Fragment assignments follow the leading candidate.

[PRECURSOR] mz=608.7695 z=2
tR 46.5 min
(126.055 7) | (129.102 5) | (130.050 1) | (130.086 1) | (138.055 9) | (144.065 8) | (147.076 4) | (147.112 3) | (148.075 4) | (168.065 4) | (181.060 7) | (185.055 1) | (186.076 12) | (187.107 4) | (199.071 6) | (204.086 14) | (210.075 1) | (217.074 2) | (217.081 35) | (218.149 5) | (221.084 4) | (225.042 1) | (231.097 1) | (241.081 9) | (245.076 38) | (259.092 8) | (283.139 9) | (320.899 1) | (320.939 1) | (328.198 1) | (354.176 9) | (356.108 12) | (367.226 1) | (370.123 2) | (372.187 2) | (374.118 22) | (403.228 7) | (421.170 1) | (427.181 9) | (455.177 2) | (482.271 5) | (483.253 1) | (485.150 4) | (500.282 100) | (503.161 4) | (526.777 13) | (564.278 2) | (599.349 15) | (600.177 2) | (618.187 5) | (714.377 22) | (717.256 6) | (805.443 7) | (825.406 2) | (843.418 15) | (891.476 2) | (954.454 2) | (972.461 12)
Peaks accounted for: 147.112 y1 | 218.149 y2 | 403.228 y4 | 500.282 y5 | 599.349 y6 | 714.377 y7 | 843.418 y8 | 972.461 y9 | 245.076 b2 | 374.118 b3 | 503.161 b4 | 618.187 b5 | 717.256 b6 | 129.102 y1-H2O | 130.086 y1-NH3 | 328.198 y3-H2O | 483.253 y5-NH3 | 825.406 y8-H2O | 954.454 y9-H2O | 356.108 b3-H2O | 485.150 b4-H2O | 600.177 b5-H2O | 217.081 a2 | 231.097 int. EE-CO | 241.081 int. EE-H2O | 259.092 int. EE | 283.139 int. PGQ | 354.176 int. PGQA
First choice: DEEEDVPGQAK
Confidence: near certain, 99%
Matched intensity: 72%
Protein: Calreticulin (CALR, P27797)
Residues: 404-414
Observed mass: 1215.524 Da
Peptide ends: one end was not made by the enzyme

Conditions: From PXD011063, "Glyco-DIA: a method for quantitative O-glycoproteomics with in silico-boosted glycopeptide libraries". The sample analysed here came from Homo sapiens. The sample: material: serum; depletion: top 12 abundant proteins depleted; extract: Jacalin lectin enrichment (T/Tn glycopeptides), high-pH fractionated. Proteins were subjected to digestion with trypsin. Setup: Orbitrap Fusion, HCD.